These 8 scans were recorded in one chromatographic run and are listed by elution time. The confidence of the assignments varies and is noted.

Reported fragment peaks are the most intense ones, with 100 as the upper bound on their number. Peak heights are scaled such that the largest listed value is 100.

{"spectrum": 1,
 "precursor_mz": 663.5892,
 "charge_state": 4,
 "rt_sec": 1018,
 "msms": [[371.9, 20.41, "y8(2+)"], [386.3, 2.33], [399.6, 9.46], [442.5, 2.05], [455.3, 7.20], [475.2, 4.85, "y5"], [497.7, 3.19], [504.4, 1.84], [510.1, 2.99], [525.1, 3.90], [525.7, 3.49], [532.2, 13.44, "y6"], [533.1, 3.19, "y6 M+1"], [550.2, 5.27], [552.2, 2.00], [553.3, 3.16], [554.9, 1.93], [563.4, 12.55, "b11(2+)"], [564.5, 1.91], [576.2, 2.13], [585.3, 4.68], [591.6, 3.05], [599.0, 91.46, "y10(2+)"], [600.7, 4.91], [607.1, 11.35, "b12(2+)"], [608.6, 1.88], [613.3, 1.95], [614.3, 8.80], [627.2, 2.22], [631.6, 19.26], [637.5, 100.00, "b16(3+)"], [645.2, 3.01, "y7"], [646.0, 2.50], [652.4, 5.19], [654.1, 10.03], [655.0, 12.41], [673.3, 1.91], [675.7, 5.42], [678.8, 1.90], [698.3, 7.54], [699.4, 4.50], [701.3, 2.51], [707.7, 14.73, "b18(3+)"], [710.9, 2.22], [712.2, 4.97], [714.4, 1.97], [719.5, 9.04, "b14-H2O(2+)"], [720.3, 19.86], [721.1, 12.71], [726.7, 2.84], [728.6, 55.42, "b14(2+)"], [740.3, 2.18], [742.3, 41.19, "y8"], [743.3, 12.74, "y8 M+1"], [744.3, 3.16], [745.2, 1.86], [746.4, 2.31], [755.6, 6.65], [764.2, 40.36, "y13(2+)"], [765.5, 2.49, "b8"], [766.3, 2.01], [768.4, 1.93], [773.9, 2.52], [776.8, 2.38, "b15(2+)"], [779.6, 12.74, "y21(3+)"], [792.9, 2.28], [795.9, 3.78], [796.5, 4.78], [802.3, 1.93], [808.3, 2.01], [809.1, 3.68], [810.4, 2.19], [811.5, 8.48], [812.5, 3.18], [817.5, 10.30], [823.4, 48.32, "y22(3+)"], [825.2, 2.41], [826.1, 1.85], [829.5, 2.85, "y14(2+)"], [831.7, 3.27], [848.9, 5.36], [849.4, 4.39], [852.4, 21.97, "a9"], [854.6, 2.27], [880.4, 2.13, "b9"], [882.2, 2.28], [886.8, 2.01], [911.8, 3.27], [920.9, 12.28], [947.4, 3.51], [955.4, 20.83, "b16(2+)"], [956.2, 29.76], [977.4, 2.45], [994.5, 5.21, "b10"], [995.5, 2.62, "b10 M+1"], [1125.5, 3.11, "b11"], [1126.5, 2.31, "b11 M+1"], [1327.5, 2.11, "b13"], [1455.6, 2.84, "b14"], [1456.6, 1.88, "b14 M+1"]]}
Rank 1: ALMVHVGGDNMSDQPK[TMT6plex]PLGGGGER - 99%
Calculated mass: 2650.3158 Da
Share of listed intensity explained: 63%
Cleavages seen: 14 of 23
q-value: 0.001
Protein's organism: Escherichia coli

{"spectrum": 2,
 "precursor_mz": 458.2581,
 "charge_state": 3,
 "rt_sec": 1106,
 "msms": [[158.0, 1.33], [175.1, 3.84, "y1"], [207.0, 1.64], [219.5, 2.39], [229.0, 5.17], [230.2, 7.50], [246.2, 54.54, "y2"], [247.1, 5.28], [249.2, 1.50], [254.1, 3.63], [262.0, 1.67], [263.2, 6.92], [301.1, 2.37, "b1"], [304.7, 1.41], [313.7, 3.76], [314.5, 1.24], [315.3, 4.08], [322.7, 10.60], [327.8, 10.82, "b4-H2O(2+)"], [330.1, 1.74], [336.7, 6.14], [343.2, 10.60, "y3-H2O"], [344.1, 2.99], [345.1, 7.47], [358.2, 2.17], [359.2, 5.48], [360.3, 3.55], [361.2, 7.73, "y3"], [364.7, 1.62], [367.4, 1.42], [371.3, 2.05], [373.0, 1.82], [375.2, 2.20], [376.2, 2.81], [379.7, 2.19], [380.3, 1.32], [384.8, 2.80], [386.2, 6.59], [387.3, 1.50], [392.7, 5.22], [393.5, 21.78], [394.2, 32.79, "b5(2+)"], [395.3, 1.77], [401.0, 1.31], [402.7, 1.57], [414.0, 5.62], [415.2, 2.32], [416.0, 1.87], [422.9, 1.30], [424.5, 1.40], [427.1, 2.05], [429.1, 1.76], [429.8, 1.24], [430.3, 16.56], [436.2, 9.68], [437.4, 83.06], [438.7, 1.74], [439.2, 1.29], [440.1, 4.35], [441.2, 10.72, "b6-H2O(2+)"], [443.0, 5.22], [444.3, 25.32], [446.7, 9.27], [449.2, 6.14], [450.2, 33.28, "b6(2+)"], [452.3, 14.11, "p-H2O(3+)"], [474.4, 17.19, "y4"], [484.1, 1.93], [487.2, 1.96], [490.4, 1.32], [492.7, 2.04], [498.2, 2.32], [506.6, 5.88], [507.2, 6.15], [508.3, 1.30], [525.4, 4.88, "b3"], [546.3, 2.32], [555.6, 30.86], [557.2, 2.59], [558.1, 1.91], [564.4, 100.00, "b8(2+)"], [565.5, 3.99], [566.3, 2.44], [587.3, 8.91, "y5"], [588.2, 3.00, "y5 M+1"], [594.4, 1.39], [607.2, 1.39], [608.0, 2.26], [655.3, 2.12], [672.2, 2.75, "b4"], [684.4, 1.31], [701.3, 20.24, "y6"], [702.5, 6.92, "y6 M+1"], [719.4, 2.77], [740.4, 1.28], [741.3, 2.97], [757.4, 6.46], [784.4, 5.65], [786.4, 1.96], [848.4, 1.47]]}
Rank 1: [TMT6plex]-AHSFNLLDAR - 99%
Calculated mass: 1371.7462 Da
Share of listed intensity explained: 45%
Cleavages seen: 8 of 9
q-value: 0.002
Protein's organism: Escherichia coli

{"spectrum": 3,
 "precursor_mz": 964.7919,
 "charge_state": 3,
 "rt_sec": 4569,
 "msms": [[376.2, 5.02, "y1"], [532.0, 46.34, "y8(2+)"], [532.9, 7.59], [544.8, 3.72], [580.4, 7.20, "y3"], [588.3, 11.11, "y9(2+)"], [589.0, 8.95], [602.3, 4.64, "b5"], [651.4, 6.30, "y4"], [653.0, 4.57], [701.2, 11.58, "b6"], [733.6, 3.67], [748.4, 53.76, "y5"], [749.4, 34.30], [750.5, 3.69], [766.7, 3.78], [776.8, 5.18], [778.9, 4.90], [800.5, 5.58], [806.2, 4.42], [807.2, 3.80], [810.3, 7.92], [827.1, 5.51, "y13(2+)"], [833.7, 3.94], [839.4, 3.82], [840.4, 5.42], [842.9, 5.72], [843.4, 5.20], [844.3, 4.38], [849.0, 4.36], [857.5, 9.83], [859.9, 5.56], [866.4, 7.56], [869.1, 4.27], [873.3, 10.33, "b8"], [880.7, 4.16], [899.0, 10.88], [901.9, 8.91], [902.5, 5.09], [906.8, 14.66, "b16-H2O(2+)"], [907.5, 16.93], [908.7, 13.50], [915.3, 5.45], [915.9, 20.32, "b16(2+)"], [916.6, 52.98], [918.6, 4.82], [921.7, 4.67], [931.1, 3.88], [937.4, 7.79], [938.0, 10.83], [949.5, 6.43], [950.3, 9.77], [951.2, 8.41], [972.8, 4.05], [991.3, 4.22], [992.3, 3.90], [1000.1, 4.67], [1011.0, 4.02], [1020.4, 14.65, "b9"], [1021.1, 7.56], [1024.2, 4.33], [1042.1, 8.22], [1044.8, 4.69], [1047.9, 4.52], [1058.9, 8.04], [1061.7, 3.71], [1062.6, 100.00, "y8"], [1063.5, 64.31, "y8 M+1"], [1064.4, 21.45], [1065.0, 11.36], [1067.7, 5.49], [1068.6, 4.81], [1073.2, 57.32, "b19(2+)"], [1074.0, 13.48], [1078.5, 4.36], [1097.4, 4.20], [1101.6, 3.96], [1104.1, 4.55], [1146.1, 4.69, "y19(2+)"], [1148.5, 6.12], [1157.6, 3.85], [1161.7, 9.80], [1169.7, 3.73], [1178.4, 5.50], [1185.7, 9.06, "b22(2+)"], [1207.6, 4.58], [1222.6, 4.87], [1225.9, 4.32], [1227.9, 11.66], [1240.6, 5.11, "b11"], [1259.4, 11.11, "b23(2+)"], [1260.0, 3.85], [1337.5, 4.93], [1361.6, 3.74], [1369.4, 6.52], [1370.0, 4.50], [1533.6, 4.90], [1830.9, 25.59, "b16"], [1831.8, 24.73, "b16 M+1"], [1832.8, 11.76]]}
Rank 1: YHDADVTAFGYEYGQLPGC[Carbamidomethyl]PAGFK[TMT6plex] - 99%
Calculated mass: 2891.3428 Da
Share of listed intensity explained: 48%
Cleavages seen: 12 of 23
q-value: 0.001
Protein's organism: Escherichia coli

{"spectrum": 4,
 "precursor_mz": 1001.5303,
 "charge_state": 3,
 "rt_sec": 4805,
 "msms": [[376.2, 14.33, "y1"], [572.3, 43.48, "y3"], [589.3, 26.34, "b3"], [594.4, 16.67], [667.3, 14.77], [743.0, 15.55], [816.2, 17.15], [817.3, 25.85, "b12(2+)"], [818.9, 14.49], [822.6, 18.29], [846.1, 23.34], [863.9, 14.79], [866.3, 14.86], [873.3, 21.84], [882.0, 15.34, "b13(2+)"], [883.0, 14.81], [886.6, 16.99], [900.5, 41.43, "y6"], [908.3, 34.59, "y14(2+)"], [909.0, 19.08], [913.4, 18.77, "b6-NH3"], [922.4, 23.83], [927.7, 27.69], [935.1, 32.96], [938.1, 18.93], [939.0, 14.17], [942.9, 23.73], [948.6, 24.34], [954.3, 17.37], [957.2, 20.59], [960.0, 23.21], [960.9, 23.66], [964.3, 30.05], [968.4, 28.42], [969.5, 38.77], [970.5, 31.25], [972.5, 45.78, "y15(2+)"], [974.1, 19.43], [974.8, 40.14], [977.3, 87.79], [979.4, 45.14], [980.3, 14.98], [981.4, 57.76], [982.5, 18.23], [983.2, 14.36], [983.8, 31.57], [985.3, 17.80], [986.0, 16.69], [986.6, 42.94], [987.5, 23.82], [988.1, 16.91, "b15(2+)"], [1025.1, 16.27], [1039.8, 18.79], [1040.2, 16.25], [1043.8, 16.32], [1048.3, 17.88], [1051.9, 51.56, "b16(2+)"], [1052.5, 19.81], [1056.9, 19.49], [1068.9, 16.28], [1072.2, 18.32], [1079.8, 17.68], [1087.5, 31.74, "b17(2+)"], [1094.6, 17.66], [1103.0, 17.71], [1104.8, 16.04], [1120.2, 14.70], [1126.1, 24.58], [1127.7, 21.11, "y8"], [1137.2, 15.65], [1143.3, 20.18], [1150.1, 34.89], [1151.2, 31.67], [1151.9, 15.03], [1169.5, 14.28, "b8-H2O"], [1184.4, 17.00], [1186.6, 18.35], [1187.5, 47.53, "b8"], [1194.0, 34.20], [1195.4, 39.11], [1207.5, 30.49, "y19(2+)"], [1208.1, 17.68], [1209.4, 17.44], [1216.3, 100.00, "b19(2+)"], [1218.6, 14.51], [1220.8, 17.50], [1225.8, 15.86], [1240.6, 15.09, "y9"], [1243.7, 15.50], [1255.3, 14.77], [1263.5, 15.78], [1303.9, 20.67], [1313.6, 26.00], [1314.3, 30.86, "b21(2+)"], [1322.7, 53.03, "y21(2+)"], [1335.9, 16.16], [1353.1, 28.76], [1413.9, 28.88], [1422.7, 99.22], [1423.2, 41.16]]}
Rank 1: [TMT6plex]-ETEVQNEQPVVEEIVQAQEPVK[TMT6plex], carrying a sodium ion in place of a proton (+21.982 Da) at an undetermined site - 40%

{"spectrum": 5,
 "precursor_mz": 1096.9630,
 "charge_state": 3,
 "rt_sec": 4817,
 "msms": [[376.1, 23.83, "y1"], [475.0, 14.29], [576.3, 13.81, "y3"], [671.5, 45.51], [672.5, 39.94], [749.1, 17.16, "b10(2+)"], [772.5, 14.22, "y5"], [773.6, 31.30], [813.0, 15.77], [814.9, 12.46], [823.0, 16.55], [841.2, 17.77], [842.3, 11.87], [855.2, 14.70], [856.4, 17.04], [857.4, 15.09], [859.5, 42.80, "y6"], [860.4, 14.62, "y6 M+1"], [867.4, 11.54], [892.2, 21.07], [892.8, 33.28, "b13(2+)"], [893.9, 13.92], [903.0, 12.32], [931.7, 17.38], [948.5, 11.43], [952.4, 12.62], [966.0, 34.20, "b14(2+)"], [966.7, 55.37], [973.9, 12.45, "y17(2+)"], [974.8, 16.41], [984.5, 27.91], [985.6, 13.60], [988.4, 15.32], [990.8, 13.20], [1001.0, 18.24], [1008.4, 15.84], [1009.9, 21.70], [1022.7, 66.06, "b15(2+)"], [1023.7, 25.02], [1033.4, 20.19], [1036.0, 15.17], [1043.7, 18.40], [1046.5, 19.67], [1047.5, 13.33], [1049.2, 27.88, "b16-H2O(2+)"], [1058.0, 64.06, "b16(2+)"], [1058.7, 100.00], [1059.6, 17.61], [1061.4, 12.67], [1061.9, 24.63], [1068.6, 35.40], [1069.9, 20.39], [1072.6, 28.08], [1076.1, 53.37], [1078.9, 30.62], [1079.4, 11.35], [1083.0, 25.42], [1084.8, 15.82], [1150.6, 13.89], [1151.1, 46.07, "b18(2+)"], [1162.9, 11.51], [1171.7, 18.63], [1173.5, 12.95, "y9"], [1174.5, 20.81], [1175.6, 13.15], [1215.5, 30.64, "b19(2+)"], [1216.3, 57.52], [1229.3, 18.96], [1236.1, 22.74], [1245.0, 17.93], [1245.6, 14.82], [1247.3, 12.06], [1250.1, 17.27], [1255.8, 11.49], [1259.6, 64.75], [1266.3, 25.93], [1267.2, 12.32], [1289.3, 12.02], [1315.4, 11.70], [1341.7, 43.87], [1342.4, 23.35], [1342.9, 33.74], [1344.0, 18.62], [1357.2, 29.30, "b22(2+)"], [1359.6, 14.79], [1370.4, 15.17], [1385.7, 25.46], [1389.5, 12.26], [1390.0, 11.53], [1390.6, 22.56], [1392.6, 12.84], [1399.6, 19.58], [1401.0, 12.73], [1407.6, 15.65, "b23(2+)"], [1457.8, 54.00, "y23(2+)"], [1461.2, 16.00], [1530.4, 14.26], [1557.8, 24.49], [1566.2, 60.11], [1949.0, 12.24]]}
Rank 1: [TMT6plex]-GSQQLQ[Deamidated]LK[TMT6plex]PGESAFIAANESPVTVK[TMT6plex] picked at isotope +1 - 25%; else [TMT6plex]-GSQ[Deamidated]QLQLK[TMT6plex]PGESAFIAANESPVTVK[TMT6plex] picked at isotope +1 - 20%; else [TMT6plex]-GSQQ[Deamidated]LQLK[TMT6plex]PGESAFIAANESPVTVK[TMT6plex] picked at isotope +1 - 20%; else [TMT6plex]-GSQQLQLK[TMT6plex]PGESAFIAAN[Deamidated]ESPVTVK[TMT6plex] picked at isotope +1 - 15%
Protein's organism: Escherichia coli

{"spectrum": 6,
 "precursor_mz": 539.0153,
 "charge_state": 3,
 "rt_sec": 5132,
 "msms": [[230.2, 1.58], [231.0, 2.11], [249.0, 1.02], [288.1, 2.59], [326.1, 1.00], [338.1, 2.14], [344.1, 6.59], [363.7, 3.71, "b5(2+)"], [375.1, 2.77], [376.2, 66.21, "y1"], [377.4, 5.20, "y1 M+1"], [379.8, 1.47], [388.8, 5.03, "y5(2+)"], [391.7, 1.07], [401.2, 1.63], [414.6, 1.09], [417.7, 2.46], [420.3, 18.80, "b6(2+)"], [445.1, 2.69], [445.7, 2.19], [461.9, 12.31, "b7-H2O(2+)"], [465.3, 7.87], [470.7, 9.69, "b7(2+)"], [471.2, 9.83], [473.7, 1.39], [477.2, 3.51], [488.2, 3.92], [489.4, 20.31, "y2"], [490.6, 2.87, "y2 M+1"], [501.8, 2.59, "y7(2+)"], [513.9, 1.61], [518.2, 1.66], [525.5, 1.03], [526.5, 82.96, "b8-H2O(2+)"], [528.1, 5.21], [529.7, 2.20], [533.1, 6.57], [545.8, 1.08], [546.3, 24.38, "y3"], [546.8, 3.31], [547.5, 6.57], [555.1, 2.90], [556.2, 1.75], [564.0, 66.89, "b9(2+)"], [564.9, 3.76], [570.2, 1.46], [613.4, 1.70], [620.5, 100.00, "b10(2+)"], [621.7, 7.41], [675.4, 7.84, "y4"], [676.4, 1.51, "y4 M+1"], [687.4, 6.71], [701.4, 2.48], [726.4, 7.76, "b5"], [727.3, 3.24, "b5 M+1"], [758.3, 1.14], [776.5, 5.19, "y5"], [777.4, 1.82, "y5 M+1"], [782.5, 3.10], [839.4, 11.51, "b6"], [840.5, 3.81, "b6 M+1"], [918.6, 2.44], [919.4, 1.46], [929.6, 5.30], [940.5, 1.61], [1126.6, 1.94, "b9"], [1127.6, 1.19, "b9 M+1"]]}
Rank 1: [TMT6plex]-LAQAIITEGLK[TMT6plex] - 99%
Calculated mass: 1614.0122 Da
Share of listed intensity explained: 78%
Cleavages seen: 7 of 10
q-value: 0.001
Protein's organism: Escherichia coli

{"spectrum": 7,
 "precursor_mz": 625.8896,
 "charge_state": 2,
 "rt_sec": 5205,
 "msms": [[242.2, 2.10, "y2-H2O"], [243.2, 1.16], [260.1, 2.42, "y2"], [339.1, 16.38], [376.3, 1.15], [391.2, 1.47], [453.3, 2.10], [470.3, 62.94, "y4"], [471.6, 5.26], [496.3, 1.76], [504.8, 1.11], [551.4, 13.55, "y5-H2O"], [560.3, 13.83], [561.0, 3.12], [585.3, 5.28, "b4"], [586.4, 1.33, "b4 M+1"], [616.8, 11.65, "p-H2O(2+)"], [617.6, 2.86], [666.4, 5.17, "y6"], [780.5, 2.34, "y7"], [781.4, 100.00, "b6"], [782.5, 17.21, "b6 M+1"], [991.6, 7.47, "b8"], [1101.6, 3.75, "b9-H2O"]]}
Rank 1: [TMT6plex]-LGANPVPLQL - 90%
Calculated mass: 1249.7597 Da
Share of listed intensity explained: 82%
Cleavages seen: 4 of 9
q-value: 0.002
Protein's organism: Escherichia coli

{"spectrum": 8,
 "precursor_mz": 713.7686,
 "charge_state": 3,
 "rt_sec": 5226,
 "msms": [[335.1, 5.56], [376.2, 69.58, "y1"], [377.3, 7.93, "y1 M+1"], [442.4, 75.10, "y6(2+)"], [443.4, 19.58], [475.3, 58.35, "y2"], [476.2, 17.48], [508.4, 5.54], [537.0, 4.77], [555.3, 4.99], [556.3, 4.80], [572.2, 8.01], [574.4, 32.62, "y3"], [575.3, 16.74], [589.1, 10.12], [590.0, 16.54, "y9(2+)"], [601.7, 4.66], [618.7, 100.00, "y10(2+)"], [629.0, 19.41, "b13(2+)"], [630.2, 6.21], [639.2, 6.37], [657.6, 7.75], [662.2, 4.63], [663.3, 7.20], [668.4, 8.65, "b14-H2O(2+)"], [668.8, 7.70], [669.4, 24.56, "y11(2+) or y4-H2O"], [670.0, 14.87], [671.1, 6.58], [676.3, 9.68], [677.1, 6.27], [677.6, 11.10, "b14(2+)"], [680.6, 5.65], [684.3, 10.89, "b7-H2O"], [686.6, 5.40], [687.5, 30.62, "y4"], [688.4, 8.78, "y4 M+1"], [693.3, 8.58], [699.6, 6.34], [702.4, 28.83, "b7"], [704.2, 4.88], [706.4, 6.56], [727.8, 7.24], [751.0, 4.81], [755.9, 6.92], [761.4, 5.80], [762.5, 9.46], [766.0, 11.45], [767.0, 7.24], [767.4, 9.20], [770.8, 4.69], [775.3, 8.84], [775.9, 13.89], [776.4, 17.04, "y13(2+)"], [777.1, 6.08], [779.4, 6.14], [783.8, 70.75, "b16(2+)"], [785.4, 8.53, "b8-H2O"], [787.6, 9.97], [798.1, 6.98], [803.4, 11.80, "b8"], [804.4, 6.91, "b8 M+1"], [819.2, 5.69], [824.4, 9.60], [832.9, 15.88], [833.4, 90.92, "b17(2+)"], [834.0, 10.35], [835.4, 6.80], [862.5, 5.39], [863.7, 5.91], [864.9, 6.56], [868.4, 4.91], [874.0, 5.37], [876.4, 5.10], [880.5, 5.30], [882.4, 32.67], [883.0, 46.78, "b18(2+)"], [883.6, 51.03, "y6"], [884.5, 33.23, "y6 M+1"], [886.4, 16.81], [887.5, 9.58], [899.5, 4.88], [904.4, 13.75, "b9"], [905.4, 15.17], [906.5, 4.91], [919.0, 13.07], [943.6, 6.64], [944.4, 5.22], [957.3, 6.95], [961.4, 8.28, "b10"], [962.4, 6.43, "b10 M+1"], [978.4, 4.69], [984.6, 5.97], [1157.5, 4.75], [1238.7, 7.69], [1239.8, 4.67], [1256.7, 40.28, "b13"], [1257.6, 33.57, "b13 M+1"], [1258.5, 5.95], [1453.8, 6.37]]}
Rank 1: TSAESILTTGPVVPVIVVK[TMT6plex] - 99%
Calculated mass: 2138.2765 Da
Share of listed intensity explained: 62%
Cleavages seen: 11 of 18
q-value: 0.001
Protein's organism: Escherichia coli

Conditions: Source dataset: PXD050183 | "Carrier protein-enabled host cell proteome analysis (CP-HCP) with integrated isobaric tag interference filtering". Organism of origin: Escherichia coli. The study tests how a high-abundance recombinant protein (BSA) interferes with quantification of E. coli host cell proteins in TMT-multiplexed carrier-proteome experiments. It compares MS2 and MS3 (SPS with real-time search) acquisition methods and introduces an interference detection channel to flag co-isolation and co-fragmentation. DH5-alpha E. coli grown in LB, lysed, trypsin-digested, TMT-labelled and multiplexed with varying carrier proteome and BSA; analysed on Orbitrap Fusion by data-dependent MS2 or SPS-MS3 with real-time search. Conditions of this sample: strain: DH5-alpha; material: cell lysate digest; medium: LB broth. Digest: trypsin. Acquired on Orbitrap Fusion with CID. Fragments were measured at unit resolution, so match them within 0.5 m/z.